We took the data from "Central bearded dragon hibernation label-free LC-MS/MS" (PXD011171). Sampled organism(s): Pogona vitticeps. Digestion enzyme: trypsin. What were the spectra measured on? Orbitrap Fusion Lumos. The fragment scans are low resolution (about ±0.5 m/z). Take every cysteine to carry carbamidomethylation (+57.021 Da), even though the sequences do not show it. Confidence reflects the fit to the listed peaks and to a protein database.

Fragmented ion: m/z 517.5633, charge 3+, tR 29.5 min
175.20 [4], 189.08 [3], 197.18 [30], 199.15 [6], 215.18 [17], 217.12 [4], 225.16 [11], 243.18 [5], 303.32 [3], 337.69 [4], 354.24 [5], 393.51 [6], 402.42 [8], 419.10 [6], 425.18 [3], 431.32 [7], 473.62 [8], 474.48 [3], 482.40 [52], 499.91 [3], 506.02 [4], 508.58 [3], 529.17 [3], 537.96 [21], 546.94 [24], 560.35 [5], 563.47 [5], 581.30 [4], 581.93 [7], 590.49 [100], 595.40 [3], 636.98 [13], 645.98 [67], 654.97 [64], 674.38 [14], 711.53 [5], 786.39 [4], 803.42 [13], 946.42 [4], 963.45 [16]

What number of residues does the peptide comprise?
Peptide length = 12 residues.

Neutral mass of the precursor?
1549.668 Da [(m/z − 1.00728) × 3].

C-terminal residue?
Arginine, R.

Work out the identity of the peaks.
y1 175.20, a2 215.18, b2-H2O 225.16, b2 243.18, y2 303.32, y5(2+) 337.69, b3-H2O 354.24, y6(2+) 402.42, y3 431.32, y7(2+) 482.40, y8-H2O(2+) 537.96, y8(2+) 546.94, y4 560.35, y9-H2O(2+) 581.30, y9(2+) 590.49, y10-H2O(2+) 645.98, y10(2+) 654.97, y5 674.38, y11(2+) 711.53, y6-NH3 786.39, y6 803.42, y7-NH3 946.42, y7 963.45

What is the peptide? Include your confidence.
ELESECENEQKR
Chance of being right: 0.99